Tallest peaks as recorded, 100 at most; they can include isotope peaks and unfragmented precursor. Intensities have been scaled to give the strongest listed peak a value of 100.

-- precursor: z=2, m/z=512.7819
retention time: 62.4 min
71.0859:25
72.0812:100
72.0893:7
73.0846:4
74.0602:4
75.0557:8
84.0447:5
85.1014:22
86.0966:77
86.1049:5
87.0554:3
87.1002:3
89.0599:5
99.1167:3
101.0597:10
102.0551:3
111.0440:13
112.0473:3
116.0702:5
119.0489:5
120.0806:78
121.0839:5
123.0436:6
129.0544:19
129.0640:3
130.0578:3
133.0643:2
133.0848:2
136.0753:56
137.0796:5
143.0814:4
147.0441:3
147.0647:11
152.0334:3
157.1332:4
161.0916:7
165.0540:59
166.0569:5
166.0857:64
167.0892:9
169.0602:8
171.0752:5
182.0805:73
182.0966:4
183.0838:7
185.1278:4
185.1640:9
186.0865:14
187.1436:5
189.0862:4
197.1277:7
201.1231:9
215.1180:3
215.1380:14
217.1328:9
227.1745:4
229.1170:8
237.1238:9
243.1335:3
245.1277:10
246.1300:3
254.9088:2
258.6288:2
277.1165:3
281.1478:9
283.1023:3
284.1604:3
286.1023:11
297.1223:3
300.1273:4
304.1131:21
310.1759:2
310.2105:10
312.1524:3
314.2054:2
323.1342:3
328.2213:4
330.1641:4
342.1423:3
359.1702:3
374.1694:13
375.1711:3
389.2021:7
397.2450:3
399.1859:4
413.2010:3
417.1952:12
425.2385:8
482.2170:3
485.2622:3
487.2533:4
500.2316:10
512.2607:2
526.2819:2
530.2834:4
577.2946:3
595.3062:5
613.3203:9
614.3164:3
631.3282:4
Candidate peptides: {"STDILTLVY": "99%"}
Chemical formula: C47H77N9O16
Calculated monoisotopic mass: 1023.5488 Da
Precursor mass error: +0.4 ppm
Share of listed intensity explained: 42%
Cleavages seen: 7 of 8
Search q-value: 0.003
Protein's organism: Homo sapiens
Observed mass: 1023.549 Da
Residues whose order the peaks leave open: S1-T2
Labelled peaks:
| m/z | ion |
|---|---|
| 72.0812 | imm V |
| 73.0846 | imm V 13C |
| 74.0602 | imm T |
| 86.0966 | imm L/I |
| 87.1002 | imm L/I 13C |
| 136.0753 | imm Y |
| 137.0796 | imm Y 13C |
| 161.0916 | a2 |
| 171.0752 | b2-H2O |
| 182.0805 | y1 |
| 183.0838 | y1 13C |
| 189.0862 | b2 |
| 281.1478 | y2 |
| 286.1023 | b3-H2O |
| 304.1131 | b3 |
| 310.2105 | internal-ILT-H2O |
| 312.1524 | internal-TDI-H2O |
| 314.2054 | internal-TLV |
| 328.2213 | internal-ILT |
| 330.1641 | internal-TDI |
| 389.2021 | a4 |
| 399.1859 | b4-H2O |
| 417.1952 | b4 |
| 530.2834 | b5 |
| 613.3203 | b6-H2O |
| 631.3282 | b6 |

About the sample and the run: Organism(s): Homo sapiens. Recorded for this sample: material: kidney tumour tissue; clinical group: renal cell carcinoma; extract: HLA class I immunopeptides (W6/32 immunoprecipitation); fraction: 8. Digestion enzyme: none used. The mass spectrometer was Q Exactive HF.